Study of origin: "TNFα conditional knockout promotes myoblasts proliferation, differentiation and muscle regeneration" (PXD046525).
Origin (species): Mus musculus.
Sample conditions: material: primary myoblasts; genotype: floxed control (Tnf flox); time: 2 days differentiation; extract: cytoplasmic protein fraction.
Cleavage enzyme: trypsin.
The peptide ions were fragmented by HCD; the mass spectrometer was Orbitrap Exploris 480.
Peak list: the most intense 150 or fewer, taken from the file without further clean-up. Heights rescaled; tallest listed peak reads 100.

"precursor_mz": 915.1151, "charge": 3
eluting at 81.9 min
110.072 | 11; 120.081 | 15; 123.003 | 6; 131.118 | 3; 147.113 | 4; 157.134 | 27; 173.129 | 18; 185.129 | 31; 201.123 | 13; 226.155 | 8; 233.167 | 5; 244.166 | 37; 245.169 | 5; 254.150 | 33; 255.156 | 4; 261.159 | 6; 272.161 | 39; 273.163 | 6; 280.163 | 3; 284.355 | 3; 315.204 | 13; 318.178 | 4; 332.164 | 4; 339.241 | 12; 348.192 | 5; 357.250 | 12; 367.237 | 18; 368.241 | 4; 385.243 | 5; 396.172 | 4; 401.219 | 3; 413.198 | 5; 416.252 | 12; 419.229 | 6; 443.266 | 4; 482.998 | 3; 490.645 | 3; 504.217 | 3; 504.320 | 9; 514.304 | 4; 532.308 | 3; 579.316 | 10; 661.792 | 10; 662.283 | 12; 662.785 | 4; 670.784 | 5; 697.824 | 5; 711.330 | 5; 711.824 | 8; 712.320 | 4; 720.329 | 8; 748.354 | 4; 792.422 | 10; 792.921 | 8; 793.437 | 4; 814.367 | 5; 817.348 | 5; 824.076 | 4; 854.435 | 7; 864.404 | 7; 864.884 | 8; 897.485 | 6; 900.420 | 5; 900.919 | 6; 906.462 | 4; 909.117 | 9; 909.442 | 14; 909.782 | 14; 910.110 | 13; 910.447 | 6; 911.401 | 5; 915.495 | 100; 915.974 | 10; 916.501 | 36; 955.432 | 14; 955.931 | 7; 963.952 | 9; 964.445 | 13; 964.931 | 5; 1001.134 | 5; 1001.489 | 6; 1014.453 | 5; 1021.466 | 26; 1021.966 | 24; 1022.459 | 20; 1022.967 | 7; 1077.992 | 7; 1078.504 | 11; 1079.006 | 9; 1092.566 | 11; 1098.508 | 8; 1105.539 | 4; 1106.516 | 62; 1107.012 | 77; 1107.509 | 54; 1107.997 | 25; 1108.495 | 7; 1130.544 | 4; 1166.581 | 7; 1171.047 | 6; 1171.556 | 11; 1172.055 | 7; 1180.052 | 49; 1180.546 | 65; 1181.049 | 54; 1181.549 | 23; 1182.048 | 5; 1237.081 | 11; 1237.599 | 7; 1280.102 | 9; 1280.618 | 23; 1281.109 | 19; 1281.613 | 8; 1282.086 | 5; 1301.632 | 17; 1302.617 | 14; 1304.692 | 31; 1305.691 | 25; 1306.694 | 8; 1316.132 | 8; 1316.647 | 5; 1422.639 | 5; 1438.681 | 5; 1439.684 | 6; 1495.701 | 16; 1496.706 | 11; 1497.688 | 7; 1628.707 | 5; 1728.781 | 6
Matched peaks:
ion	m/z
y1 +K	147.113
y2 +P	244.166
y3 +A	315.204
y4 +T	416.252
y5 +Y	579.316
y7 +FQ	854.435
y9 +EF	1130.544
y11 +GN	1301.632
y12 +H	1438.681
y13 +G	1495.701
y13^2	748.354
y15^2 +TM	864.404
y17^2 +QA	963.952
y18^2 +D	1021.466
y19^2 +L	1077.992
y20^2 +G	1106.516
y21^2 +F	1180.052
y23^2 +SL	1280.102
b2 +LA	185.129
b3 +S	272.161
b4 +L	385.243
b5 +F	532.308
y2-H2O	226.155
y12-NH3^2	711.330
y17-NH3^2	955.432
y21-H2O^2	1171.047
y21-NH3^2	1171.556
b3-H2O	254.150
b4-H2O	367.237
b5-H2O	514.304
a2	157.134
a4	357.250
a5	504.320
precursor-H2O^3	909.117
internal SL-CO	173.129
internal SL	201.123
internal LF-CO	233.167
internal LF	261.159
internal SLF	348.192
internal ASLF	419.229
Imm-H	110.072
Imm-F	120.081
y2 isotope	245.169
b3 isotope	273.163
b4-H2O isotope	368.241
y17-NH3^2 isotope	955.931
y17^2 isotope	964.445
y18^2 isotope	1021.966
y18^2 2nd isotope	1022.459
y18^2 3rd isotope	1022.967
y20^2 isotope	1107.012
y20^2 2nd isotope	1107.509
y21-NH3^2 isotope	1172.055
y21^2 isotope	1180.546
y21^2 2nd isotope	1181.049
y21^2 3rd isotope	1181.549
y12 isotope	1439.684
y13 isotope	1496.706
Candidate: LASLFGLDQATMGHGNEFFQYTAPK
Probability: 99%
Could also be: nothing close
Modified residues: none; Calculated monoisotopic mass: 2742.3112 Da; Intensity explained: 59%; Bonds covered: 18 of 24; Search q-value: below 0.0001; Species: Mus musculus; Order not shown by the fragments: L1-A2, Q9-A10, T11-M12, G15-N16, E17-F18, F19-Q20